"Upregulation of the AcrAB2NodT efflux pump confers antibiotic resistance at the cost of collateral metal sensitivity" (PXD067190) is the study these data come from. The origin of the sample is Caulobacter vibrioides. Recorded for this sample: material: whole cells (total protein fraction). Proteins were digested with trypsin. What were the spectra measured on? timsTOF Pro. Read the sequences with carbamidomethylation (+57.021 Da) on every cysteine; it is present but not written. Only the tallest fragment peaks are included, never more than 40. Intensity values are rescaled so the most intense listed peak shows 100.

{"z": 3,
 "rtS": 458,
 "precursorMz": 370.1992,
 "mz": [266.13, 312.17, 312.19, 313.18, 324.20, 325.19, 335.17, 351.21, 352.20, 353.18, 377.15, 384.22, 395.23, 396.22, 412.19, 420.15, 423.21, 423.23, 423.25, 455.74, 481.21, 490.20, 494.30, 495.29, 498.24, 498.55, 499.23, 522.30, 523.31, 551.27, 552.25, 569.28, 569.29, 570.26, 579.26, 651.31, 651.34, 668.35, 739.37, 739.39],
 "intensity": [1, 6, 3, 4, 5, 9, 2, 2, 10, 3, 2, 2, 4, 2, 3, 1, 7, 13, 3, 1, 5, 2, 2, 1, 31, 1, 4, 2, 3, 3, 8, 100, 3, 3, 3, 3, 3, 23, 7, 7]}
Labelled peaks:
m/z 312.17: y2+
m/z 498.24: y4+
m/z 569.28: y5+
m/z 668.35: y6+
m/z 739.39: y7+
m/z 423.21: y3-H2O+
m/z 481.21: y4-NH3+
m/z 551.27: y5-H2O+
m/z 552.25: y5-NH3+
m/z 651.31: y6-NH3+
m/z 352.20: b4-H2O+
m/z 353.18: b4-NH3+
m/z 423.23: b5-H2O+
m/z 522.30: b6-H2O+
m/z 651.34: b8-NH3+
Peptide matches:
* QAGLAVAGEHR, 0.99
Elemental formula: C46H77N17O15
Mass error: -2.5 ppm
Matched intensity: 75%
Cleavages seen: 5 of 10
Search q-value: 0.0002
Species: Caulobacter vibrioides
Residues the ladder does not order: Q1-L4, G8-E9, H10-R11